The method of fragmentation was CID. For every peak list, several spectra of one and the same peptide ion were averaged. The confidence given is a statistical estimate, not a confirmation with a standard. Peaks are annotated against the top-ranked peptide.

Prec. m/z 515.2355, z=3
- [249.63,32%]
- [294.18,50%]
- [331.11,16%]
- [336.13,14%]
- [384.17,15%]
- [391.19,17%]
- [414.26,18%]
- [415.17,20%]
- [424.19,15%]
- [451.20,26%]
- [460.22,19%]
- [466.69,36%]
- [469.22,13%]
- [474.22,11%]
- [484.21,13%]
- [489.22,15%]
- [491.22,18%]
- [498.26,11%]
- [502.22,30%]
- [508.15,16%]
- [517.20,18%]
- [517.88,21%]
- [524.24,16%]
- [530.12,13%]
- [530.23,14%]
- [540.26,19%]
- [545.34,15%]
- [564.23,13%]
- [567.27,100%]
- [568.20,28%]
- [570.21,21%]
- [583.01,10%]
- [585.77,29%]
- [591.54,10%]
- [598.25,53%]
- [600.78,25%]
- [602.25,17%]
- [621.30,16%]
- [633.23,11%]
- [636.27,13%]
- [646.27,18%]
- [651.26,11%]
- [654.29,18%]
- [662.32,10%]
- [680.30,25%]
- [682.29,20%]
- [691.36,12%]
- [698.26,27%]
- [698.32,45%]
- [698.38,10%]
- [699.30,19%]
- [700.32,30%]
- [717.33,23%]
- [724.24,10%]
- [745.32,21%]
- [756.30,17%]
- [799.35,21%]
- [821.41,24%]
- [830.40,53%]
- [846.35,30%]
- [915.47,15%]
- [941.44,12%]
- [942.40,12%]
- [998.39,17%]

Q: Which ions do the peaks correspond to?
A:
mz,ion
294.18,y2
336.13,b3-H2O
391.19,y3-H2O
415.17,b7-NH3^2+
489.22,b8^2+
530.23,y9-H2O^2+
567.27,y5
598.25,b5
680.30,y6-H2O
698.32,y6
699.30,b12^2+
717.33,a6
745.32,b6
799.35,y7
846.35,b7

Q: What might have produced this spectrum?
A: TN(deam)HIMFTMGTDFK (99%)

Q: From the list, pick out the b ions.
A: b5, b6, b7, b8 and b12.

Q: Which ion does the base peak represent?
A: That peak, m/z 567.27, is y5: the last 5 residues (GTDFK), charge 1+.